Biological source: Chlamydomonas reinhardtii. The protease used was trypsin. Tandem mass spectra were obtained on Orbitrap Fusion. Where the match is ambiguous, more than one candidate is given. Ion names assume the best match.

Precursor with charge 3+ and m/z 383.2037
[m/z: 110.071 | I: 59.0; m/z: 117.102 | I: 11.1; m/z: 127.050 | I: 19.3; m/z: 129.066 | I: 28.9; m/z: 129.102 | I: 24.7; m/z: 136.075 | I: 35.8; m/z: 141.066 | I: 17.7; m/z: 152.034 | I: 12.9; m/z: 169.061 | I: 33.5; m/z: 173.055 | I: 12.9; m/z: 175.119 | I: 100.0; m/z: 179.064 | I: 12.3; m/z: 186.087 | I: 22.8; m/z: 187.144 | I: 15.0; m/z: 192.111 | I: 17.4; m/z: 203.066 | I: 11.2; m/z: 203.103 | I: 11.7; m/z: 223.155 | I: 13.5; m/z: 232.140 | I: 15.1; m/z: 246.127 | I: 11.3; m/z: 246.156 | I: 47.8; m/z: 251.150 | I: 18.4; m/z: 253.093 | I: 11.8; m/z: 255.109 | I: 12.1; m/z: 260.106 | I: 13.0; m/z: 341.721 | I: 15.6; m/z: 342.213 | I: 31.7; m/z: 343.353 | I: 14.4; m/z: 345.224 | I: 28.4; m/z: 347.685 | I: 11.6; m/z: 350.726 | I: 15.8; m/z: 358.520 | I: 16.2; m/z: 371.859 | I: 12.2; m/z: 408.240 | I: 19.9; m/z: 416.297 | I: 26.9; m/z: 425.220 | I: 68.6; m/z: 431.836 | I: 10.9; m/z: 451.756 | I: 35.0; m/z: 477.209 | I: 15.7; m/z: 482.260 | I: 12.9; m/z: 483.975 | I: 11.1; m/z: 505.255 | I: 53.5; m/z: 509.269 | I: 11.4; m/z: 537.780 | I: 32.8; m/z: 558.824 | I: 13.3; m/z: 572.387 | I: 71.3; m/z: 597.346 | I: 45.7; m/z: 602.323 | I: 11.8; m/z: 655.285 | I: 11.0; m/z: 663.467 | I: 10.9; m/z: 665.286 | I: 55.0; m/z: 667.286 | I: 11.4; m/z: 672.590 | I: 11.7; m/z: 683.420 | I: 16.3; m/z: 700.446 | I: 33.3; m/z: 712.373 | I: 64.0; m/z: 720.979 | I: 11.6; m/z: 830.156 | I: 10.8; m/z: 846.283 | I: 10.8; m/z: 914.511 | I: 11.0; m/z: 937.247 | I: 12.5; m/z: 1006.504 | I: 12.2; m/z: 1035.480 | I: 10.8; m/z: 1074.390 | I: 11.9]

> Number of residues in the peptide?
Residue count: 10.

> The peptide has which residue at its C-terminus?
R, that is, arginine.

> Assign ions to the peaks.
y1 +R 175.119
y2 +A 246.156
y3(2+) +H 192.111
y5 +TL 597.346
y6 +D 712.373
y7(2+) +H 425.220
b2 +GQ 186.087
y6-H2O(2+) 347.685
b2-NH3 169.061
imm H 110.071

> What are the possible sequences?
1. GQLHDTLHAR, probability 99%